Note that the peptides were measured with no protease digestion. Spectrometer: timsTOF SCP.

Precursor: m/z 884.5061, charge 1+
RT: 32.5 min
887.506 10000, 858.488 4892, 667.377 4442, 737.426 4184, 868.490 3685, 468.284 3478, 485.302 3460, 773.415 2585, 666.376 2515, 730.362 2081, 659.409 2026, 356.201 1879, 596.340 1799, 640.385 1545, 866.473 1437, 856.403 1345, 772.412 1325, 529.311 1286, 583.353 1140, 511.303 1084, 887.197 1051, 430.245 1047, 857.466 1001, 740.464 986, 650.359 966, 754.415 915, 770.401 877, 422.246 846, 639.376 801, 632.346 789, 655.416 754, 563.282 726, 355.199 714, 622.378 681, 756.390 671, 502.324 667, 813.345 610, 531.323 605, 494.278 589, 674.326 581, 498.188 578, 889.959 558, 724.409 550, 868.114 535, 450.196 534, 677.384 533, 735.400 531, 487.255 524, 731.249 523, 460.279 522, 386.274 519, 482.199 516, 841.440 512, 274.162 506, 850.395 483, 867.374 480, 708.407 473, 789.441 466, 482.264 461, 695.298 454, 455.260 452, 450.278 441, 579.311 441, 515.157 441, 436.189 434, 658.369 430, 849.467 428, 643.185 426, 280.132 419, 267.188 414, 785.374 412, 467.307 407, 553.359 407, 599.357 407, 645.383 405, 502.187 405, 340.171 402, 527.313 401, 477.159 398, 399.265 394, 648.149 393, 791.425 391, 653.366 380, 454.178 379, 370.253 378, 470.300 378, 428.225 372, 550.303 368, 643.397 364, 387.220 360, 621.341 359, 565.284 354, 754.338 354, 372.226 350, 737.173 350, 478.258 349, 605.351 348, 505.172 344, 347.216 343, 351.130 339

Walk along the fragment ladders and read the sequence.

The precursor at m/z 884.5061 with charge 1+ has a neutral mass of 883.499 Da.

Start at 19.018 (water plus a proton) and follow the y series from the C-terminus:
y? 356.201: +337.183 = residues not identified by this step
y? 455.260: +99.059 = V
y? 583.353: +128.093 = K
y? 640.385: +57.032 = G
y? 737.426: +97.041 = P
From the last y ion to the whole peptide (MH+): 147.08 = F

The b-ion series, read from the N-terminus, with a start of 1.007 (one proton):
b? 430.245: +429.238 = residues not identified by this step
b? 529.311: +99.066 = V
b? 666.376: +137.065 = H
Last b ion to whole peptide (MH+, less water): 200.12 = a gap, perhaps L/I + S, or T + V

From these steps alone: FPGKVH<gap 200.12>.

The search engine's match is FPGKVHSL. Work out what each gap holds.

Gap 200.12 -> SL (200.116)
Calculated mass 883.492 Da; observed 883.499 Da.

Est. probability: 99%
Marked peaks:
a3: 274.162
y3: 356.201
b4: 430.245
y4: 455.260
b5-H2O: 511.303
b5: 529.311
y5: 583.353
y6-H2O: 622.378
y6: 640.385
b6: 666.376
b7-H2O: 735.400
y7: 737.426
precursor-H2O: 866.473